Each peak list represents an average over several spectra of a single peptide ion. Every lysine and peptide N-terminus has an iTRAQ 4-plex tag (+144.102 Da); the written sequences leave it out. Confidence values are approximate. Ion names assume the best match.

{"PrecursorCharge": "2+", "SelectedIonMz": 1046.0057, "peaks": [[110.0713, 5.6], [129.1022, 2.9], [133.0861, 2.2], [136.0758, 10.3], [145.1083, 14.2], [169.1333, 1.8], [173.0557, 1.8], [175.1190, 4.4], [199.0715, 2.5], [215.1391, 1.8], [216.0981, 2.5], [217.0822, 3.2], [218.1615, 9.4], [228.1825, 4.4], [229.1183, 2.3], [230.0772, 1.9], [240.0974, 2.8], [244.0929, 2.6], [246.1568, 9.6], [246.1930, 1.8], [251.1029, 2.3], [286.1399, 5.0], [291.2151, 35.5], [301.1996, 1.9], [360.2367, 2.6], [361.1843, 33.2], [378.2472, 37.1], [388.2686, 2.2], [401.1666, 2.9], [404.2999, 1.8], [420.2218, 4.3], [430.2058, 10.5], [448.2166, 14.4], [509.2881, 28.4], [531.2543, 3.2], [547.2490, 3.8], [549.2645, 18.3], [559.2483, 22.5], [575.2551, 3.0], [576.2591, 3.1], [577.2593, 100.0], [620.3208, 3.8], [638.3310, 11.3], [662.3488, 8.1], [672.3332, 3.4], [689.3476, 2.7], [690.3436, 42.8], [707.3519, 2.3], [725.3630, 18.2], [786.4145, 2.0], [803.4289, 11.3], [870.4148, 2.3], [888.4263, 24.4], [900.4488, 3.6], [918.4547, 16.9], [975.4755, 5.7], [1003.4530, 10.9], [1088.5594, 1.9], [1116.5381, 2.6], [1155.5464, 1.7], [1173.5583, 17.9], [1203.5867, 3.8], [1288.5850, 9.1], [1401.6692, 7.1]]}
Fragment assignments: y_1 +K (291.22), y_2 +S (378.25), y_3 +M (509.29), y_4 +E (638.33), y_5 +S (725.36), y_6 +Y (888.43), y_7 +D (1003.45), y_8 +L (1116.54), y_9 +G (1173.56), y_10 +D (1288.59), y_11 +L (1401.67), b_1 +T (246.16), b_2 +D (361.18), b_3 +S (448.22), b_4 +E (577.26), b_5 +I (690.34), b_6 +L (803.43), b_7 +D (918.45), b_8 +G (975.48), b_9 +L (1088.56), b_10 +D (1203.59), y_2-H2O (360.24), y_4-H2O (620.32), y_5-H2O (707.35), y_6-H2O (870.41), y_9-H2O (1155.55), b_3-H2O (430.21), b_4-H2O (559.25), b_5-H2O (672.33), b_7-H2O (900.45), a_1 (218.16), a_3 (420.22), a_4 (549.26), a_5 (662.35), internal DG (173.06), internal SE-H2O (199.07), internal SE (217.08), internal LD (229.12), internal YS (251.10), internal LDG (286.14), internal DGLD (401.17), imm Y (136.08), cleaved tag (145.11)
Peptide: TDSEILDGLDYSEMSK, almost certain, 99%
Molecular formula: C83[13C]6H143N19[15N]2O34S
Matched intensity: 91%
Bond coverage: 15 of 15

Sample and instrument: The biological material was derived from Plasmodium falciparum. Fragmentation = HCD.